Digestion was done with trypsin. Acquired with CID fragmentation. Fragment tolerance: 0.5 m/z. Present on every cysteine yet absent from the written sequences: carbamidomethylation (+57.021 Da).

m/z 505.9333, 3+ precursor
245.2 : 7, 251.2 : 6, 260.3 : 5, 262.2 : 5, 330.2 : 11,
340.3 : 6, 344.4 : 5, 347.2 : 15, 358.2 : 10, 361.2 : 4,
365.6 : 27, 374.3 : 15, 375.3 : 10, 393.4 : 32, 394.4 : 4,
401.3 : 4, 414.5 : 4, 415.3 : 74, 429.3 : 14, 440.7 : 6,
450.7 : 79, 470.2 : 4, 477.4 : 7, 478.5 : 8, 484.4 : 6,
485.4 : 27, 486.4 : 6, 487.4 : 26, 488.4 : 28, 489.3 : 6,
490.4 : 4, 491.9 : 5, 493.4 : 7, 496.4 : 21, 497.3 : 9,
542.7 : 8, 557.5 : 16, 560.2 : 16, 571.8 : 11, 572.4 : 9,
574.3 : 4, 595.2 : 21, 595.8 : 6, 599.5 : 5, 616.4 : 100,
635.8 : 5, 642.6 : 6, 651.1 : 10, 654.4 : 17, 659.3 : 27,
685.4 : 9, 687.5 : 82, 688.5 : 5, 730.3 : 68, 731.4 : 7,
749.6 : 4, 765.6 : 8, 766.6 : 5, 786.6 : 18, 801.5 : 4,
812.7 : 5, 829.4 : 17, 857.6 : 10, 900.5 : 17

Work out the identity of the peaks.
  260.3 y2
  374.3 y3
  616.4 y5
  687.5 y6
  786.6 y7
  365.6 b7++
  829.4 b8
  415.3 b8++
  571.8 b11++
  685.4 b13++
  485.4 y4-H2O
  429.3 b4-NH3
  450.7 b9++ or y8++
  730.3 b7 or y13++
  900.5 b9 or y8
  688.5 y6 13C

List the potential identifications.
GMEQAVNVAIENLK, 99%

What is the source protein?
Chaperonin GroEL (GroEL, A0A166U626), residues 118 to 131.

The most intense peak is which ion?
Peak m/z 616.4 -> y5: the last 5 residues (IENLK), charge 1+.